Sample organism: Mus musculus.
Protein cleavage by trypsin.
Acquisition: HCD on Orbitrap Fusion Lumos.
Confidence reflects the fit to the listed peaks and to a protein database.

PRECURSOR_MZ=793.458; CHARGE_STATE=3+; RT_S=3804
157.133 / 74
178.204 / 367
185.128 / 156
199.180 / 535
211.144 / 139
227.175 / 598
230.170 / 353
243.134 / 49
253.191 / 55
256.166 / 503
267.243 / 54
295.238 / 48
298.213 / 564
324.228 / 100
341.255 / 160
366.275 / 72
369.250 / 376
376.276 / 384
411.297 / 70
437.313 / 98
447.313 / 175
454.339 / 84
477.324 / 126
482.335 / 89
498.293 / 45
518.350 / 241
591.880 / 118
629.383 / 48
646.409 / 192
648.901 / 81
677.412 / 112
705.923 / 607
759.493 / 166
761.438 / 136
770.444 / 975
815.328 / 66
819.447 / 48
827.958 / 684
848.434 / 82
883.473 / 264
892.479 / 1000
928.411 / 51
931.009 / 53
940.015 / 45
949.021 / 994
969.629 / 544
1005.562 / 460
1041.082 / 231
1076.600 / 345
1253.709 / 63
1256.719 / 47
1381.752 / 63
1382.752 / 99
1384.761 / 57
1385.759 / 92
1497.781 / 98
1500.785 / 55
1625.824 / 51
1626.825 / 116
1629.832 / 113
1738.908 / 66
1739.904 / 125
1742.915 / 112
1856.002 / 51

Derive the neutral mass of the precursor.
Evaluating 3 × (m/z − 1.00728) gives 2377.352 Da.

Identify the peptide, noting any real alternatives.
{"LLAALLEDEGGNGRPLLQAAK[+229.1629]": 0.99}

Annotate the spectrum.
157.13 → LA-CO internal
185.13 → LA internal
199.18 → a2
211.14 → PL internal
227.18 → b2
230.17 → tag ion
243.13 → LE internal
256.17 → LAA internal
298.21 → b3
324.23 → PLL internal
341.26 → a4
369.25 → b4
376.28 → y1
447.31 → y2
454.34 → a5
482.34 → b5
518.35 → y3
591.88 → y9++
629.38 → y4-NH3
646.41 → y4
648.90 → y10++
677.41 → y11++
705.92 → y12++
759.49 → y5
761.44 → y13-H2O++
770.44 → y13++
819.45 → y14-NH3++
827.96 → y14++
883.47 → y15-H2O++
892.48 → y15++
931.01 → b18++
940.02 → y16-H2O++
949.02 → y16++
969.63 → y7
1005.56 → y17++
1041.08 → y18++
1076.60 → y19++